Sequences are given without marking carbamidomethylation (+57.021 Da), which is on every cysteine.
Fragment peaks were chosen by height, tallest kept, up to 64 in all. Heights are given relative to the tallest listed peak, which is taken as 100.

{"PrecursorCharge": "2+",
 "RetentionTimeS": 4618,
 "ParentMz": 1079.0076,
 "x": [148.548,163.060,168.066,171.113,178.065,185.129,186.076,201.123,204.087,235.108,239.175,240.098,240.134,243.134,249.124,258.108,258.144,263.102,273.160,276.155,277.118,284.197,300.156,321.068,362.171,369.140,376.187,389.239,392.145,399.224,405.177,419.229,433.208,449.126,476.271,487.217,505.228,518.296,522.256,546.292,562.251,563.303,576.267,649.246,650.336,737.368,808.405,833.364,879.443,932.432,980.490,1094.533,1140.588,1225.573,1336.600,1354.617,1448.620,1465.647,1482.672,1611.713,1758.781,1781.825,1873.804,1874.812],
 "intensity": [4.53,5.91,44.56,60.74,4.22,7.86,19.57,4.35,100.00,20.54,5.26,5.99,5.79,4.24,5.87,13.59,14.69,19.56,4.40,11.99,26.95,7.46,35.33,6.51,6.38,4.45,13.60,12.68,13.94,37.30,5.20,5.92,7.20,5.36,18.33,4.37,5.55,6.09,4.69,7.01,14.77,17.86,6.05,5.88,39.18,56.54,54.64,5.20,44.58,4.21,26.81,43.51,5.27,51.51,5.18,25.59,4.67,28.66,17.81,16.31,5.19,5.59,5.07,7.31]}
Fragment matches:
m/z 276.16: y2+
m/z 389.24: y3+
m/z 476.27: y4+
m/z 563.30: y5+
m/z 650.34: y6+
m/z 737.37: y7+
m/z 808.41: y8+
m/z 879.44: y9+
m/z 980.49: y10+
m/z 1094.53: y11+
m/z 1225.57: y12+
m/z 1354.62: y13+
m/z 1482.67: y14+
m/z 1611.71: y15+
m/z 1758.78: y16+
m/z 1873.80: y17+
m/z 171.11: b2+
m/z 284.20: b3+
m/z 399.22: b4+
m/z 546.29: b5+
m/z 932.43: b8+
m/z 258.14: y2-H2O+
m/z 1336.60: y13-H2O+
m/z 1465.65: y14-NH3+
m/z 518.30: a5+
m/z 185.13: internal AL
m/z 201.12: internal SL
m/z 235.11: internal DF-CO
m/z 240.10: internal EQ-H2O
m/z 243.13: internal LE
m/z 249.12: internal FE-CO
m/z 258.11: internal EQ
m/z 263.10: internal DF
m/z 277.12: internal FE
m/z 300.16: internal ALD
m/z 376.19: internal LDF
m/z 392.15: internal DFE
m/z 405.18: internal FEQ
m/z 505.23: internal LDFE
m/z 1874.81: y17+ isotope
Candidate peptides:
- VALDFEQEMNTAASSSSLEK: almost certain, 99%
Theoretical neutral mass: 2155.9943 Da
Matched intensity: 74%
Bonds covered: 17 of 19
Precursor neutral mass: 2156.001 Da
Residues whose order the peaks leave open: V1-A2, E19-K20

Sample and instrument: Proteolytic enzyme: trypsin. The peptides were measured on Q Exactive.